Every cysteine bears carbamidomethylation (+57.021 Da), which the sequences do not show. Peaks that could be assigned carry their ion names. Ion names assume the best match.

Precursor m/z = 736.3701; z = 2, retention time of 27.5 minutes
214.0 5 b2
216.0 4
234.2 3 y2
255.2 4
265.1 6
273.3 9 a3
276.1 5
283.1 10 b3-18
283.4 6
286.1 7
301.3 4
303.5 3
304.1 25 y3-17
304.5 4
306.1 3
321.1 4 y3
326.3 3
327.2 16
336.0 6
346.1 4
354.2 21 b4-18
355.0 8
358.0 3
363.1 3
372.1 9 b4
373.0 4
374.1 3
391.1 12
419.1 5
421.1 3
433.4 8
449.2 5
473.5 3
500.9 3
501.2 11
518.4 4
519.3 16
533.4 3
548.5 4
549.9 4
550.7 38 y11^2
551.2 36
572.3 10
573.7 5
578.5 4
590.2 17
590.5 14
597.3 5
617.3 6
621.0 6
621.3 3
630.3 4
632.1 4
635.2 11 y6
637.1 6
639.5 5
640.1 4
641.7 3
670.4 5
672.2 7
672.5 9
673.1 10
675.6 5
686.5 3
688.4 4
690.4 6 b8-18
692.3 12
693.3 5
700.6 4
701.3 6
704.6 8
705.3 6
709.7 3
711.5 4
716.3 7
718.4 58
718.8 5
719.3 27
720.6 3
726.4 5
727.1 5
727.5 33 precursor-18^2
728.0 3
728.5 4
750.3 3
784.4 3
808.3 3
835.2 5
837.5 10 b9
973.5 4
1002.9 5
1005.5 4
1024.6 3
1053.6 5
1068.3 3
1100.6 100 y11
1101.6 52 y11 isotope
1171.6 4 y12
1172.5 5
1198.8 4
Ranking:
- VNSAPPAAESQVSSK | 0.98
Modifications: none
Formula: C61H102N18O24
Theoretical neutral mass: 1470.7314 Da
Mass error: -3.9 ppm
Bond coverage: 6 of 14
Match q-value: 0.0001
Protein: Uncharacterized protein (AB1Y20_013583, A0AB34IFI7)
Protein's organism: Prymnesium parvum
Measured neutral mass: 1470.726 Da

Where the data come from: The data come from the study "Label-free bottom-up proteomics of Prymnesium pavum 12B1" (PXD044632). Species sampled: Prymnesium parvum. The sample: strain: 12B1; material: lyophilized cell pellet; extract: tryptic peptides (urea/SDS lysate). The protein sample was treated with trypsin for digestion. Acquisition: CID on Orbitrap Fusion. Low-resolution MS/MS; allow 0.5 m/z on fragment masses.